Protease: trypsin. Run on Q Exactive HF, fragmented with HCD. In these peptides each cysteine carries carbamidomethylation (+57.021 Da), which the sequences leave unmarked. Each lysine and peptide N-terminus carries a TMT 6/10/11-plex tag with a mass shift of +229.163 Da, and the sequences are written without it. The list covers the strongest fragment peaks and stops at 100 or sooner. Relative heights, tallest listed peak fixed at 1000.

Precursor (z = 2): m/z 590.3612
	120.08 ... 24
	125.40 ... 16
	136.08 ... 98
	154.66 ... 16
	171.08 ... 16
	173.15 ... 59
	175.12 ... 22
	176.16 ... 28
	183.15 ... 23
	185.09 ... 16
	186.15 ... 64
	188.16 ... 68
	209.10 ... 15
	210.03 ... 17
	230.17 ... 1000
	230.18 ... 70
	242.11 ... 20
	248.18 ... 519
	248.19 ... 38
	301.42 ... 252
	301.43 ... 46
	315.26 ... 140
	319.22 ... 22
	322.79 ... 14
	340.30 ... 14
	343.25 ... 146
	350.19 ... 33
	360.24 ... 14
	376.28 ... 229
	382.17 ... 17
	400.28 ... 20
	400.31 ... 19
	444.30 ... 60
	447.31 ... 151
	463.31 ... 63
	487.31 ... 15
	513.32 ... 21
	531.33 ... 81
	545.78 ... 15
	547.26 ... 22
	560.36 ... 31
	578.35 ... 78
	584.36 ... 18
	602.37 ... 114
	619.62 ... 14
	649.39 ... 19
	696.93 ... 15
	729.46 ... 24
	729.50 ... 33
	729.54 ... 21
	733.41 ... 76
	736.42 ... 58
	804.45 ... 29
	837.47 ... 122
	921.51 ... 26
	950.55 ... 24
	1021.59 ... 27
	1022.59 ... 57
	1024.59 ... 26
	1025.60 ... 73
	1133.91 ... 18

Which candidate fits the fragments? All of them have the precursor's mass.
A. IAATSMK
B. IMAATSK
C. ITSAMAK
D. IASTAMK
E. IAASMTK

Option C.

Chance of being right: 0.99
Labelled peaks: tag ion 230.17 | a1 315.26 | b1 343.25 | y1 376.28 | b2 444.30 | y2 447.31 | b3-H2O 513.32 | b3 531.33 | y3 578.35 | b4-H2O 584.36 | b4 602.37 | y4 649.39 | b5 733.41 | y5 736.42 | b6 804.45 | y6 837.47